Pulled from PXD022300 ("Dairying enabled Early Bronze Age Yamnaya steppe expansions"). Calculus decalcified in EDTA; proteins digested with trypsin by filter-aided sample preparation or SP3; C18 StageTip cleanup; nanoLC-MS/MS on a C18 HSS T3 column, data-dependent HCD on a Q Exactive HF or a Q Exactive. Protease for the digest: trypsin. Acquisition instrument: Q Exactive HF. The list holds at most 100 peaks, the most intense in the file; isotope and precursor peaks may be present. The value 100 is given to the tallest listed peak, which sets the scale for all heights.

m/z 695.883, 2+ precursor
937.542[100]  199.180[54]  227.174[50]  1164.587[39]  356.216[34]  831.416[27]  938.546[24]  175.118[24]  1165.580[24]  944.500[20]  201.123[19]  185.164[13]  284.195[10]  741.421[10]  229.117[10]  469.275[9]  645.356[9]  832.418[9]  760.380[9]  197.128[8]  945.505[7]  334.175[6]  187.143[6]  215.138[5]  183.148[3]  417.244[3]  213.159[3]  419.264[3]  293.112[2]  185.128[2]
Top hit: LLGYLADIDIER
How sure: high, 99%
Modifications: none
Formula: C63H103N15O20
Monoisotopic mass: 1389.7504 Da
Explained intensity: 55%
Bond coverage: 8 of 11
Precursor neutral mass: 1389.751 Da
Residues the ladder does not order: I8-D9, I10-E11
Fragment assignments: 175.118 -> y1 +R | 417.244 -> y3 +IE | 645.356 -> y5 +ID | 760.380 -> y6 +D | 831.416 -> y7 +A | 944.500 -> y8 +L | 1164.587 -> y10 +GY | 227.174 -> b2 +LL | 284.195 -> b3 +G | 199.180 -> a2 | 185.128 -> internal LA | 201.123 -> internal DI-CO | 229.117 -> internal DI | 334.175 -> internal LGY | 832.418 -> y7 iso1 | 945.505 -> y8 iso1